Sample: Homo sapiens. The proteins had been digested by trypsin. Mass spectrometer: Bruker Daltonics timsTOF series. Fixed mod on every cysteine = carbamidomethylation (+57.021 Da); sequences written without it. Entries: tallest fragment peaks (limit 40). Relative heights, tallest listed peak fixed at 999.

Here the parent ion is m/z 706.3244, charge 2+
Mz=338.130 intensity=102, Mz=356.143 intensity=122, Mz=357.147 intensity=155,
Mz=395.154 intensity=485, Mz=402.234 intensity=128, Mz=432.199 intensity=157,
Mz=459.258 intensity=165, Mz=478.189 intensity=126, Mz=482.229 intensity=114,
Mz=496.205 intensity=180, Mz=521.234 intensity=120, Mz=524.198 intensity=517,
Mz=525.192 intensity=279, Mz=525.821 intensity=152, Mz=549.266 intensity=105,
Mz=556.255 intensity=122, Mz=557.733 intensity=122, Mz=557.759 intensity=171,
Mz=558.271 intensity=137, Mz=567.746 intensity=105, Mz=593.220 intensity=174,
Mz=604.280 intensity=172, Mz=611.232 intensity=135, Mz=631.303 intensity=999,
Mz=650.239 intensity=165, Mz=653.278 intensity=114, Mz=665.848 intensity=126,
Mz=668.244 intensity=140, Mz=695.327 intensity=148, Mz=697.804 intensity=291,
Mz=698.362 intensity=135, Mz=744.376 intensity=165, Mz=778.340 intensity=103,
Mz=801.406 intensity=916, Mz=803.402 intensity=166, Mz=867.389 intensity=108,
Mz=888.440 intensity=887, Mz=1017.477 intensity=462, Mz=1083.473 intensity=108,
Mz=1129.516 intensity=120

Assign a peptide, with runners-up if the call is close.
(-17.03)-QGPEESGLGDGTGPK
Est. probability: 90%

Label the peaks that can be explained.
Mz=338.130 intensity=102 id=unassigned, Mz=356.143 intensity=122 id=int PEE, Mz=357.147 intensity=155 id=unassigned,
Mz=395.154 intensity=485 id=b4+, Mz=402.234 intensity=128 id=y4+, Mz=432.199 intensity=157 id=unassigned,
Mz=459.258 intensity=165 id=y5+, Mz=478.189 intensity=126 id=unassigned, Mz=482.229 intensity=114 id=unassigned,
Mz=496.205 intensity=180 id=a5+, Mz=521.234 intensity=120 id=unassigned, Mz=524.198 intensity=517 id=b5+,
Mz=525.192 intensity=279 id=unassigned, Mz=525.821 intensity=152 id=unassigned, Mz=549.266 intensity=105 id=unassigned,
Mz=556.255 intensity=122 id=unassigned, Mz=557.733 intensity=122 id=unassigned, Mz=557.759 intensity=171 id=unassigned,
Mz=558.271 intensity=137 id=unassigned, Mz=567.746 intensity=105 id=unassigned, Mz=593.220 intensity=174 id=b6-H2O+,
Mz=604.280 intensity=172 id=unassigned, Mz=611.232 intensity=135 id=b6+, Mz=631.303 intensity=999 id=y7+,
Mz=650.239 intensity=165 id=b7-H2O+, Mz=653.278 intensity=114 id=unassigned, Mz=665.848 intensity=126 id=unassigned,
Mz=668.244 intensity=140 id=b7+, Mz=695.327 intensity=148 id=unassigned, Mz=697.804 intensity=291 id=prec-NH3++,
Mz=698.362 intensity=135 id=unassigned, Mz=744.376 intensity=165 id=y8+, Mz=778.340 intensity=103 id=unassigned,
Mz=801.406 intensity=916 id=y9+, Mz=803.402 intensity=166 id=unassigned, Mz=867.389 intensity=108 id=unassigned,
Mz=888.440 intensity=887 id=y10+, Mz=1017.477 intensity=462 id=y11+, Mz=1083.473 intensity=108 id=unassigned,
Mz=1129.516 intensity=120 id=y12-NH3+

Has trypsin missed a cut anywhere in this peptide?
The peptide contains none.